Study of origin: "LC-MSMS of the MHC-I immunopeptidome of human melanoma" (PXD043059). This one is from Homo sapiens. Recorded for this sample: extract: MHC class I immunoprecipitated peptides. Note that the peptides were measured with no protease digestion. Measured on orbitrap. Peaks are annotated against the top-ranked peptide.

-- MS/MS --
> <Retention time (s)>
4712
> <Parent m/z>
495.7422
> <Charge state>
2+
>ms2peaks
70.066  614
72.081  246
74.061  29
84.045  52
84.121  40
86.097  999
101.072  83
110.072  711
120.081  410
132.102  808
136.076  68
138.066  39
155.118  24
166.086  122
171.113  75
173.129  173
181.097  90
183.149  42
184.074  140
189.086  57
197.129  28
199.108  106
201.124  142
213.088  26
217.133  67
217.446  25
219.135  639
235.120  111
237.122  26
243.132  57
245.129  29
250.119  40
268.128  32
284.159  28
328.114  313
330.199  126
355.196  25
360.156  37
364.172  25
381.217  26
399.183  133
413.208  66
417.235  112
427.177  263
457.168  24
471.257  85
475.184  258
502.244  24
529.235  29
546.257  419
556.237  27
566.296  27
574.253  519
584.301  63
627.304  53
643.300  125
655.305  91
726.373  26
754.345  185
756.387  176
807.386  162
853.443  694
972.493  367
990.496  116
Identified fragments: 132.102 -> y1 | 219.135 -> y2 | 417.235 -> y4 | 245.129 -> b2 | 360.156 -> b3 | 475.184 -> b4 | 574.253 -> b5 | 201.124 -> y2-H2O | 457.168 -> b4-H2O | 556.237 -> b5-H2O | 754.345 -> b7-H2O | 217.133 -> a2 | 546.257 -> a5 | 171.113 -> int PT-CO | 181.097 -> int PT-H2O | 189.086 -> int TS | 197.129 -> int VP | 199.108 -> int PT | 213.088 -> int PD | 328.114 -> int PDD | 70.066 -> P immonium | 72.081 -> V immonium | 74.061 -> T immonium | 86.097 -> L/I immonium | 120.081 -> F immonium
Sequence: FPDDVPTSL (confidence 0.99)
Modified residues: none; Molecular formula: C45H67N9O16; Calculated mass: 989.4706 Da; Mass error: -0.7 ppm; Bond coverage: 6 of 8; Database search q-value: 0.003; Source protein: KAT8 regulatory NSL complex subunit 1 (KANSL1, Q7Z3B3); Residues: 671-679; Protein's organism: Homo sapiens; Observed mass: 989.470 Da; Order not fixed by the main ion series: F1-P2, P6-T7